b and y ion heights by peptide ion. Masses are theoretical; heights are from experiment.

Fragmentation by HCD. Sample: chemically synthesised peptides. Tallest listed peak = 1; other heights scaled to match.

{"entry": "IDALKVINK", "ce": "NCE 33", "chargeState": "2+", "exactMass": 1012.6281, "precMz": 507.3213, "mz": [147.113,229.118,261.156,300.155,301.205,357.747,374.240,393.266,413.239,450.779,473.308,601.403,640.403,714.487,753.487,785.524,867.530,900.551], "h": [1.000,0.870,0.522,0.826,0.043,0.130,0.391,0.435,0.087,0.870,0.435,0.696,0.565,0.348,0.087,0.609,0.087,0.870], "annotation": ["y1","b2","y2","b3","y5++","y6++","y3","y7++","b4","y8++","y4","y5","b6","y6","b7","y7","b8","y8"]}

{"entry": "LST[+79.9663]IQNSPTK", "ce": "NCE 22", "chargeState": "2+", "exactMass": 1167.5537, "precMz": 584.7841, "mz": [147.113,201.123,345.213,382.137,394.219,432.245,495.221,528.242,546.288,623.280,674.347,787.431,968.445,1055.477], "h": [0.100,0.250,0.170,0.180,0.070,0.160,0.140,0.210,0.290,0.100,1.000,0.250,0.310,0.230], "annotation": ["y1","b2","y3","b3","y7++","y4","b4","y9++","y5","b5","y6","y7","y8","y9"]}

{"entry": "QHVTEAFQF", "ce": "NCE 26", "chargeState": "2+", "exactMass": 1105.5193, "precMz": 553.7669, "mz": [166.086,266.125,294.145,333.664,365.193,407.198,441.213,466.241,471.227,512.250,595.283,666.321,813.389,941.448], "h": [0.390,0.060,0.230,0.100,0.050,0.250,0.030,0.030,0.110,0.020,0.110,1.000,0.630,0.260], "annotation": ["y1","b2","y2","b6++","b3","b7++","y3","b4","b8++","y4","b5","b6","b7","b8"]}